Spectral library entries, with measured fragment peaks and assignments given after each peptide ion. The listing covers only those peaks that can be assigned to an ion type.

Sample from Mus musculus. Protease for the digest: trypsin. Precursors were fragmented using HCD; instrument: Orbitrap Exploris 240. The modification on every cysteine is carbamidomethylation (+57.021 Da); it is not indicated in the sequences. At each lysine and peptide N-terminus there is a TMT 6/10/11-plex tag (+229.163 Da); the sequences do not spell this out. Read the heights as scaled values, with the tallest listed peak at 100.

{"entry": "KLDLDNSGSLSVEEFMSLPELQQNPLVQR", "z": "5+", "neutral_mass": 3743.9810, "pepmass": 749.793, "masses": [120.079, 175.116, 199.105, 227.099, 259.088, 303.173, 340.181, 402.240, 408.267, 468.237, 522.321, 579.342, 612.373, 622.857, 642.362, 651.367, 661.354, 661.856, 685.876, 694.881, 726.413, 742.418, 751.422, 785.932, 794.937, 835.466, 837.443, 844.471, 844.972, 854.469, 908.991, 965.501, 973.511, 982.526, 1095.606, 1321.700], "heights": [65, 16, 17, 50, 18, 20, 21, 16, 19, 14, 32, 20, 82, 18, 11, 43, 14, 15, 50, 88, 43, 21, 37, 100, 56, 22, 10, 10, 11, 41, 26, 12, 25, 28, 17, 39], "annotation": ["Imm-F", "y(1)", "internal PE-CO", "internal PE", "internal EE", "y(2)", "internal LPE", "y(3)", "b(3) 2+", "internal PELQ", "b(5) 2+", "b(6) 2+", "y(5)", "b(7) 2+", "b(8)-H2O 2+", "b(8) 2+", "y(11) 2+", "y(11) 2+ isotope", "b(9)-H2O 2+", "b(9) 2+", "y(6)", "b(10)-H2O 2+", "b(10) 2+", "b(11)-H2O 2+", "b(11) 2+", "b(12)-H2O 2+", "y(7)-NH3", "b(12) 2+", "b(12) 2+ isotope", "y(7)", "b(13) 2+", "y(8)-NH3", "b(14) 2+", "y(8)", "y(9)", "y(11)"]}
Assignment confidence: 0.99

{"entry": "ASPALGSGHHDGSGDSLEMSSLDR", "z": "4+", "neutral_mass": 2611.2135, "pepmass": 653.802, "masses": [110.070, 175.116, 230.167, 273.115, 301.203, 388.233, 403.224, 490.252, 504.270, 525.908, 528.326, 556.320, 572.798, 577.285, 630.310, 658.820, 669.403, 693.330, 702.335, 708.322, 726.422, 779.352, 788.358, 819.352, 822.868, 831.873, 837.363, 870.473, 979.536, 1007.530], "heights": [66, 59, 20, 12, 18, 38, 13, 28, 15, 12, 13, 83, 17, 100, 43, 15, 23, 12, 12, 92, 11, 11, 55, 19, 54, 31, 68, 26, 15, 31], "annotation": ["Imm-H", "y(1)", "whole tag", "y(2)-NH3", "b(1)", "b(2)", "y(3)", "y(4)", "b(9) 2+", "b(15) 3+", "a(4)", "b(4)", "b(10) 2+", "y(5)", "b(11) 2+", "b(12) 2+", "b(5)", "b(13)-H2O 2+", "b(13) 2+", "y(6)", "b(6)", "b(15)-H2O 2+", "b(15) 2+", "y(7)-H2O", "b(16)-H2O 2+", "b(16) 2+", "y(7)", "b(8)", "a(9)", "b(9)"]}
Assignment confidence: 0.99

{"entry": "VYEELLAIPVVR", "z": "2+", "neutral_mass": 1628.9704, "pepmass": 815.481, "masses": [136.074, 169.131, 175.116, 197.125, 230.166, 257.156, 296.192, 301.239, 329.233, 422.150, 453.274, 470.301, 492.294, 583.383, 621.336, 654.419, 722.380, 750.374, 767.502, 863.457, 880.583, 976.540, 1009.624, 1047.576, 1138.661, 1160.655, 1301.725], "heights": [22, 13, 60, 28, 100, 14, 12, 42, 38, 14, 26, 44, 17, 15, 27, 13, 11, 72, 10, 78, 32, 56, 34, 74, 19, 20, 73], "annotation": ["Imm-Y", "internal PV-CO", "y(1)", "internal PV", "whole tag", "y(2)-NH3", "internal PVV", "a(1)", "b(1)", "internal YEE", "y(4)-NH3", "y(4)", "b(2)", "y(5)", "b(3)", "y(6)", "a(4)", "b(4)", "y(7)", "b(5)", "y(8)", "b(6)", "y(9)", "b(7)", "y(10)", "b(8)", "y(11)"]}
Assignment confidence: 0.99

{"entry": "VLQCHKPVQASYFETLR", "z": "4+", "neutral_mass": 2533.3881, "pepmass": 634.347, "masses": [110.070, 120.079, 133.041, 136.074, 169.131, 175.116, 197.125, 230.166, 325.182, 329.233, 389.246, 408.908, 442.316, 474.281, 474.615, 516.967, 518.285, 570.372, 612.859, 665.350, 702.406, 730.400, 828.412, 915.440, 986.476, 1097.506, 1114.530, 1310.655], "heights": [67, 13, 11, 16, 14, 18, 7, 100, 8, 12, 8, 22, 18, 8, 9, 8, 12, 30, 32, 21, 11, 34, 15, 16, 17, 8, 12, 17], "annotation": ["Imm-H", "Imm-F", "Imm-C(cam)", "Imm-Y", "internal PV-CO", "y(1)", "internal PV", "whole tag", "internal PVQ", "b(1)", "y(3)", "b(6) 3+", "b(2)", "b(8) 3+", "b(8) 3+ isotope", "b(9) 3+", "y(4)", "b(3)", "b(6) 2+", "y(5)", "b(8)-NH3 2+", "b(4)", "y(6)", "y(7)", "y(8)", "y(9)-NH3", "y(9)", "y(11)"]}
Assignment confidence: 0.99

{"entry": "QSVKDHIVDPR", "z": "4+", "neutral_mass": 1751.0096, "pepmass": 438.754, "masses": [110.070, 112.085, 158.090, 175.116, 230.166, 254.157, 255.141, 272.167, 358.223, 385.224, 445.254, 451.290, 473.285, 486.256, 508.803, 544.321, 568.326, 577.332, 659.383], "heights": [53, 3, 3, 28, 10, 4, 9, 100, 5, 8, 8, 11, 4, 2, 95, 2, 7, 26, 2], "annotation": ["Imm-H", "Imm-R-NH3", "y(1)-NH3", "y(1)", "whole tag", "y(2)-H2O", "y(2)-NH3", "y(2)", "b(1)", "b(6) 3+", "b(2)", "b(4) 2+", "internal KD", "y(4)", "b(5) 2+", "b(3)", "b(6)-H2O 2+", "b(6) 2+", "internal SVKD"]}
Assignment confidence: 0.99